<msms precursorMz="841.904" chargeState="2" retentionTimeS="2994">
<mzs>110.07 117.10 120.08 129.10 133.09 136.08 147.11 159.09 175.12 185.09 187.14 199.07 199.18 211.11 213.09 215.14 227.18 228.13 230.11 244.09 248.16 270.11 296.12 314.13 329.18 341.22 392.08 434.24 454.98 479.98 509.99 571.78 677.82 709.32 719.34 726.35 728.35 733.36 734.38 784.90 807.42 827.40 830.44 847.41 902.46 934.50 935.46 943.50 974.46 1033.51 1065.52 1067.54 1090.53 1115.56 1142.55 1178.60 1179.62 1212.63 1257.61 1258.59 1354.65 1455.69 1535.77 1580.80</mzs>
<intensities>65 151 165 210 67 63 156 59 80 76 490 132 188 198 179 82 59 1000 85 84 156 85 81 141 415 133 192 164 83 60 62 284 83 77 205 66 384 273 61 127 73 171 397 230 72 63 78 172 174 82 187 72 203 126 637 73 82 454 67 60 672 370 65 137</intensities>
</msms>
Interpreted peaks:
b2+	228.13
y11+	1354.65
y9+	1142.55
b3+	329.18
y12++	728.35
y12+	1455.69
y9++	571.78
y1-H2O+	129.10
y12-H2O++	719.34
b2-NH3+	211.11
internal PD	213.09
y7+	974.46
y6+	827.40
immonium F	120.08
y3+	434.24
y2+	248.16
y1+	147.11
internal TPD	314.13
internal QT	230.11
y11++	677.82
internal TPD-H2O	296.12
y5-NH3+	709.32
internal PD-CO	185.09
y5+	726.35
immonium Y	136.08
immonium W	159.09
Putative IDs:
#1 VQTPDPAFTYEWTK | 90%
Chemical formula: C79H111N17O24
Calculated mass: 1681.7988 Da
Matched intensity: 55%
Backbone bonds with an ion: 9 of 13
Protein match: Uncharacterized protein C19orf44 (C19orf44, Q9H6X5)
Position in protein: 533-546
Observed mass: 1681.793 Da
Stretches of unproven order: V1-Q2, P4-D5, P6-A7, Y10-E11

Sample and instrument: Organism of origin: Homo sapiens. The data were collected using HCD fragmentation.